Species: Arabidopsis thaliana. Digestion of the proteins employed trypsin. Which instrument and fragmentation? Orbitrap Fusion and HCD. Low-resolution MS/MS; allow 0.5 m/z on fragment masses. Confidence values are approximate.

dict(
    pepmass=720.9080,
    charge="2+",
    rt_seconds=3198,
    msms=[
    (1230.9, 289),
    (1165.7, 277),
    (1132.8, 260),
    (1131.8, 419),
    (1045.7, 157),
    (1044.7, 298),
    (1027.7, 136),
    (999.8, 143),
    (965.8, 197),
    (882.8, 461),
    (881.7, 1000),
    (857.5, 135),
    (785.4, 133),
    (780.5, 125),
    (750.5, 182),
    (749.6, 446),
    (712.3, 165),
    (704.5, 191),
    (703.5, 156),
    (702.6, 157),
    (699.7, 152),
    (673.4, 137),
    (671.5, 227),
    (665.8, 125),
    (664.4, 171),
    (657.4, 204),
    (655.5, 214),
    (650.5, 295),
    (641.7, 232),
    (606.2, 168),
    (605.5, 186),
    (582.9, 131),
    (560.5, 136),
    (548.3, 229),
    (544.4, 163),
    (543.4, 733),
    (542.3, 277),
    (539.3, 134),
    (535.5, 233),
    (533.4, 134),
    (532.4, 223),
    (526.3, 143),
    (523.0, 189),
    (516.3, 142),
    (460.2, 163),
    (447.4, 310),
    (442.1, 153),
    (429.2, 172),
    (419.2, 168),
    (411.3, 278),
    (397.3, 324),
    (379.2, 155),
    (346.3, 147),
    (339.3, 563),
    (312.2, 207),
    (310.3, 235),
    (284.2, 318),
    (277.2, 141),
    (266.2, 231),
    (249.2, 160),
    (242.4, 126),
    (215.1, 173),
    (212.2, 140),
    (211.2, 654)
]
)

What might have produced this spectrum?
LPVSYPLKPVDVN - 99%

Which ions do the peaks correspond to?
211.2 is b2+; 310.3 is b3+; 397.3 is b4+; 523.0 is y9++; 526.3 is y5-NH3+; 532.4 is a5+; 542.3 is b5-H2O+; 543.4 is y5+; 544.4 is y5+ isotope; 560.5 is b5+; 657.4 is b6+; 671.5 is y6+; 712.3 is precursor-H2O++; 881.7 is y8+; 882.8 is y8+ isotope; 1027.7 is y9-NH3+; 1044.7 is y9+; 1045.7 is y9+ isotope; 1131.8 is y10+; 1132.8 is y10+ isotope; 1230.9 is y11+

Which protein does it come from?
E3 ubiquitin-protein ligase listerin (At5g58410, Q9FGI1), residues 1760 to 1772; the same sequence is also encoded elsewhere (other genes: 3).